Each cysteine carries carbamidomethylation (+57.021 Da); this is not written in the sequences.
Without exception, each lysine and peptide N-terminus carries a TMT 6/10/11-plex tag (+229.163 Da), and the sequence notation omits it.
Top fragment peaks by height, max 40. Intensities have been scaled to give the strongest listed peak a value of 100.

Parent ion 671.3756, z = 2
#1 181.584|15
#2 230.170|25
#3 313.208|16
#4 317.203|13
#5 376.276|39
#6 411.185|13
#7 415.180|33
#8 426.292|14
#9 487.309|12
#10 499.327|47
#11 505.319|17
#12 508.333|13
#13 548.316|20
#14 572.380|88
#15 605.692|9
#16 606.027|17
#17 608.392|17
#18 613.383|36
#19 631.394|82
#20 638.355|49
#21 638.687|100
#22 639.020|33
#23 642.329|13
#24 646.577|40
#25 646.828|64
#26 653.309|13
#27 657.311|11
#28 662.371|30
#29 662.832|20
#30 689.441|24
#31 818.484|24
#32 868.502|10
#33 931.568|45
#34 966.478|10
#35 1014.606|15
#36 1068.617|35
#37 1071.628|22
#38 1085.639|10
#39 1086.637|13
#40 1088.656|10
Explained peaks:
376.276 → y1
505.319 → y2
689.441 → y4
818.484 → y5
931.568 → y6
411.185 → b1
653.309 → b3
966.478 → b6
487.309 → y2-H2O
426.292 → b2-H3PO4
868.502 → b6-H3PO4
662.371 → precursor-H2O(2+)
230.170 → cleaved tag
Best candidate: T[Phospho]LEALEK (80%); or T[Phospho]IEALEK (20%)
The I/L forms fit the peaks equally well.

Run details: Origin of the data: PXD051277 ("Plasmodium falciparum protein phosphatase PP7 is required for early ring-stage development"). Sampled organism(s): Plasmodium falciparum 3D7. Recorded for this sample: strain: 3D7 DiCre PP7-HA:loxP; material: schizonts (saponin-lysed parasite pellet); medium: RPMI 1640 with Albumax II in human erythrocytes; extract: SMOAC phosphopeptide enrichment, basic reversed-phase fractionation; tmt channels: vehicle (DMSO) vs rapamycin-induced PP7 disruption, 5 each; fraction: fraction 4. The protein sample was treated with trypsin for digestion. Setup: Orbitrap Eclipse, CID.